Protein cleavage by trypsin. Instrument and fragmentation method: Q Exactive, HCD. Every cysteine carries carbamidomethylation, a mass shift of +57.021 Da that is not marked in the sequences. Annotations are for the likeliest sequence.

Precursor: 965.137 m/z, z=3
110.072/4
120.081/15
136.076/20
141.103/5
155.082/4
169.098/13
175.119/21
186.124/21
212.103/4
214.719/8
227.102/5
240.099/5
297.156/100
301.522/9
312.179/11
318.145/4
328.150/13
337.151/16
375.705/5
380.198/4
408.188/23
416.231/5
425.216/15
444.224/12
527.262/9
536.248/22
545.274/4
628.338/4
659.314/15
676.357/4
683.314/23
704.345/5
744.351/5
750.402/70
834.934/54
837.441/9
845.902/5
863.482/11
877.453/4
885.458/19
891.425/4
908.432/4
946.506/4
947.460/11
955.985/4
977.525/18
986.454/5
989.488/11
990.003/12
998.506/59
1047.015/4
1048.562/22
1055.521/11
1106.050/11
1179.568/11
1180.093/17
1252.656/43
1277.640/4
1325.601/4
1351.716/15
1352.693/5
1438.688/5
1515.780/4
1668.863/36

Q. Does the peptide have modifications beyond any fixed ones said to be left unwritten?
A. Yes, it bears cyclisation to pyroglutamate on the N-terminus.

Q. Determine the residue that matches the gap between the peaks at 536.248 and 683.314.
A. Observed difference: 147.066. Matching residue: phenylalanine (F). Residue mass: 147.068.

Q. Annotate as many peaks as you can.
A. 175.119 y1, 312.179 y2, 750.402 y6, 375.705 y6²⁺, 863.482 y7, 977.525 y8, 1048.562 y9, 1252.656 y11, 1351.716 y12, 1668.863 y15, 834.934 y15²⁺, 885.458 y16²⁺, 998.506 y18²⁺, 1055.521 y19²⁺, 1106.050 y20²⁺, 240.099 b2, 337.151 b3, 408.188 b4, 536.248 b5, 683.314 b6, 1047.015 y19-NH3²⁺, 212.103 a2, 141.103 int PA-CO, 155.082 int PG, 169.098 int PA, 227.102 int PE, 297.156 int QPA, 318.145 int PGY, 328.150 int PET, 425.216 int QPAQ, 444.224 int PAQF, 545.274 int PAQFT, 659.314 int PAQFTN, 110.072 immonium H, 120.081 immonium F, 136.076 immonium Y

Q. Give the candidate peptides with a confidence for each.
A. [Gln->pyro-Glu]-QQPAQFTNPETPGYVGFANLPNQVHR
How sure: 99%

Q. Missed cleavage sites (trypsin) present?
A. No site was missed.

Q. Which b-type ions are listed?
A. b2, b3, b4, b5 and b6.

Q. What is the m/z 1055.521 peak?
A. Peak m/z 1055.521 -> y19²⁺: the last 19 residues (NPETPGYVGFANLPNQVHR), charge 2+.